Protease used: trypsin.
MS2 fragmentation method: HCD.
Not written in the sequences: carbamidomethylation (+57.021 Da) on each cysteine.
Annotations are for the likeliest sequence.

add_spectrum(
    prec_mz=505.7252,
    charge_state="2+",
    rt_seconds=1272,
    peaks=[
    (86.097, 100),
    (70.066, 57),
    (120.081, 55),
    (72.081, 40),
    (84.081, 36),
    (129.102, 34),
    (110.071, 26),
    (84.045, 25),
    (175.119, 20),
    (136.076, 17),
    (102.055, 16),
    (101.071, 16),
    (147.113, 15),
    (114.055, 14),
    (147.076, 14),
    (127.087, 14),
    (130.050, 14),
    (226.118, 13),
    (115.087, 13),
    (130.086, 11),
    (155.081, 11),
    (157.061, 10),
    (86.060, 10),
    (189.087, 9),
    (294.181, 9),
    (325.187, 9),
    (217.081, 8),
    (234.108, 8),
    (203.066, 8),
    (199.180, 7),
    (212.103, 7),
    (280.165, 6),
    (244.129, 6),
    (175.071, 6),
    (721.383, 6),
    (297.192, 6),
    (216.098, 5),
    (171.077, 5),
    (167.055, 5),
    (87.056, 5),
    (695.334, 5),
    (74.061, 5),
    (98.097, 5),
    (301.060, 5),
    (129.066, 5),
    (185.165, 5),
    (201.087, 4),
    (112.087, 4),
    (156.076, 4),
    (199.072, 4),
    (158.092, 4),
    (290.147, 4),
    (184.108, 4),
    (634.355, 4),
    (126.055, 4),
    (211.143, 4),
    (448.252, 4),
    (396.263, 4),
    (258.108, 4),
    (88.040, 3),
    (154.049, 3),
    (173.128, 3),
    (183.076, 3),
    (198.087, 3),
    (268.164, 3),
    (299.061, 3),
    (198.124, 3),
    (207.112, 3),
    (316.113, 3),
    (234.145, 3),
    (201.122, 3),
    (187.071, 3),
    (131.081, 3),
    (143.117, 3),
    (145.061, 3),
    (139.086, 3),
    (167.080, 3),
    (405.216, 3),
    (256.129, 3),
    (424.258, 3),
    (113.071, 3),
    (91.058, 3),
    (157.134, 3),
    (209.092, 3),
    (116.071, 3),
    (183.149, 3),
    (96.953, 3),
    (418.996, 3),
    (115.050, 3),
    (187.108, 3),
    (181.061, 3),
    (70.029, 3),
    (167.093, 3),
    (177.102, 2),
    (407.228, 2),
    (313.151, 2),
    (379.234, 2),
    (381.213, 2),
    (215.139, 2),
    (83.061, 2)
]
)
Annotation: 84.045 Imm-E-H2O | 84.081 Imm-K-NH3 | 86.060 a(1) | 88.040 Imm-D | 101.071 Imm-Q | 102.055 Imm-E | 114.055 b(1) | 120.081 Imm-F | 129.102 y(1)-H2O | 130.086 y(1)-NH3 | 147.113 y(1) | 183.076 b(2)-H2O | 201.087 b(2) | 294.181 y(2) | 316.113 b(3) | 405.216 y(3)-H2O | 695.334 y(6)
Putative peptide: (+42.01)-ASDGSQEFK
Reliability: highly likely
Modifications: acetylation on the N-terminus
Theoretical neutral mass: 1009.4353 Da
Intensity explained: 30%
Measured neutral mass: 1009.436 Da